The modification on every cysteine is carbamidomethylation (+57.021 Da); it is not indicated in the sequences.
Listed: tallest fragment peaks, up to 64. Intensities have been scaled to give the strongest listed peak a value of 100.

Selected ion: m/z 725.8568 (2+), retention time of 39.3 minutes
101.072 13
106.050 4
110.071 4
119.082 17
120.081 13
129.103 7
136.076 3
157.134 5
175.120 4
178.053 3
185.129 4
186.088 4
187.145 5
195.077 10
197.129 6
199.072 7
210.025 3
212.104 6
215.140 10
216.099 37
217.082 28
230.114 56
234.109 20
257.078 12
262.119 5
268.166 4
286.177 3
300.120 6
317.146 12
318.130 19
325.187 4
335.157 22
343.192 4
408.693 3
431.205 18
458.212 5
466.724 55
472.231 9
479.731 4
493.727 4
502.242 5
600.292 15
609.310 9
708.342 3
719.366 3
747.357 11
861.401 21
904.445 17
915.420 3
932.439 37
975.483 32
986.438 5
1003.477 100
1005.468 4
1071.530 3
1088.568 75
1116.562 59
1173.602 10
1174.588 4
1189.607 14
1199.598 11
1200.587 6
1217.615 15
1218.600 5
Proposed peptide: RWEQFNAAITQS - 99%
PTMs: none | Mass error: -0.7 ppm | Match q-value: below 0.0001 | Source protein: Ribosomal RNA-processing protein 43 (FUG_LOCUS548, A0A2H3G8K3) | Taxon: Gibberella zeae | Residues whose order the peaks leave open: R1-W2
Annotation: 106.050: y1; 234.109: y2; 335.157: y3; 343.192: b2; 472.231: b3; 600.292: b4; 747.357: b5; 861.401: b6; 431.205: b6^2; 932.439: b7; 466.724: b7^2; 1003.477: b8; 502.242: b8^2; 1116.562: b9; 1217.615: b10; 609.310: b10^2; 216.099: y2-18; 217.082: y2-17; 317.146: y3-18; 318.130: y3-17; 915.420: b7-17; 458.212: b7-17^2; 493.727: b8-17^2; 1199.598: b10-18; 1200.587: b10-17; 719.366: a5; 904.445: a7; 975.483: a8; 1088.568: a9; 1189.607: a10; 157.134: AI-28 internal; 185.129: AI internal; 186.088: NA internal; 187.145: IT-28 internal; 197.129: IT-18 internal; 212.104: TQ-18 internal; 215.140: IT internal; 230.114: TQ internal; 262.119: FN internal; 268.166: AIT-18 internal; 286.177: AIT internal; 101.072: Q immonium; 120.081: F immonium

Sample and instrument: Sample origin: Fusarium graminearum. Experimental condition: extract: stress granule-enriched fraction. The proteins underwent trypsin digestion. Instrument used: Q Exactive.